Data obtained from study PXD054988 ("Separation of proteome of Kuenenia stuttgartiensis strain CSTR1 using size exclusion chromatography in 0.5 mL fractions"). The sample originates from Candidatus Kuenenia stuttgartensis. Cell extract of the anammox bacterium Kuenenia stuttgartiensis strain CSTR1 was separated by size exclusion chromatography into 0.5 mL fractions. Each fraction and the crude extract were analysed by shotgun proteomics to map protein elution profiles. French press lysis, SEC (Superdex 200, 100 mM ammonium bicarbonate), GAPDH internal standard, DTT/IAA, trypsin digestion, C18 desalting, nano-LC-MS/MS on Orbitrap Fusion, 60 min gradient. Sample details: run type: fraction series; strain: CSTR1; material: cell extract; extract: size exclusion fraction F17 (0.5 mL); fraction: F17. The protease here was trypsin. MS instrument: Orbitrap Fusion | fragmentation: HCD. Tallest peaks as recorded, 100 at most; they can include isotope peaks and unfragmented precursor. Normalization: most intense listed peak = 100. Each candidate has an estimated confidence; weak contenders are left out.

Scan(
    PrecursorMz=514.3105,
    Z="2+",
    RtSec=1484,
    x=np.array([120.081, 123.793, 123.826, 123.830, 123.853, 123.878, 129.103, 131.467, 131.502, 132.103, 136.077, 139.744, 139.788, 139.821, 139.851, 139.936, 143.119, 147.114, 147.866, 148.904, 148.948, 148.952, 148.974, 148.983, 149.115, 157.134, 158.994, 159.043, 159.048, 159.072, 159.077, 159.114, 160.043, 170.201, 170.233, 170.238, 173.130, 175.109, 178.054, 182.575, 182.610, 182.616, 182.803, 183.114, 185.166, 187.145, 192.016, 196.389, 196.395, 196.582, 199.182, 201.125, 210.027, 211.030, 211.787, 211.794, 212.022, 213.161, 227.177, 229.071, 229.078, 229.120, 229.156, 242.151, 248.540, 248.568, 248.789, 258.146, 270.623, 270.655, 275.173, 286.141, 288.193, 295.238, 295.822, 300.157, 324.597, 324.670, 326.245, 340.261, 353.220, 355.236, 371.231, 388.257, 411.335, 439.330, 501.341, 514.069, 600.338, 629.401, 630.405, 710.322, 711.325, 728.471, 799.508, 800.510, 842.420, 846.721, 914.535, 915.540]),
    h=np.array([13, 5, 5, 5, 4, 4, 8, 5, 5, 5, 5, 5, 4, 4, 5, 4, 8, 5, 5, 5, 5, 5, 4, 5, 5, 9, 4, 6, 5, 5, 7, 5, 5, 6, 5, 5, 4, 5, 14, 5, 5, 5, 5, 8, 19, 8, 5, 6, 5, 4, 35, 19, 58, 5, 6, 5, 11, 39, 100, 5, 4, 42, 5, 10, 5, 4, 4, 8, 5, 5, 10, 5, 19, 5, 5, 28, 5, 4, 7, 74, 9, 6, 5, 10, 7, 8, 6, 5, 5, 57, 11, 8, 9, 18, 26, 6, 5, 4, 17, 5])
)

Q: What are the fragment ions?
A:
  147.114 y1 +K
  275.173 y2 +Q
  388.257 y3 +L
  501.341 y4 +L
  629.401 y6 +GA
  728.471 y7 +V
  799.508 y8 +A
  914.535 y9 +D
  229.120 b2 +LD
  300.157 b3 +A
  129.103 y1-18
  258.146 y2-17
  371.231 y3-17
  201.125 a2
  242.151 int. GAL
  286.141 int. DAV
  355.236 int. LLQ
  630.405 y6 M+1
  800.510 y8 M+1
  915.540 y9 M+1

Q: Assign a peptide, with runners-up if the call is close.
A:
1) LDAVGALLQK - very strong

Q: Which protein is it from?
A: Isoleucine--tRNA ligase (ileS_1, A0A2C9CE81, Kuenenia stuttgartiensis), residues 388 to 397; the same sequence is also encoded elsewhere (other genes: 1).

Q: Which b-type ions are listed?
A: b2 and b3.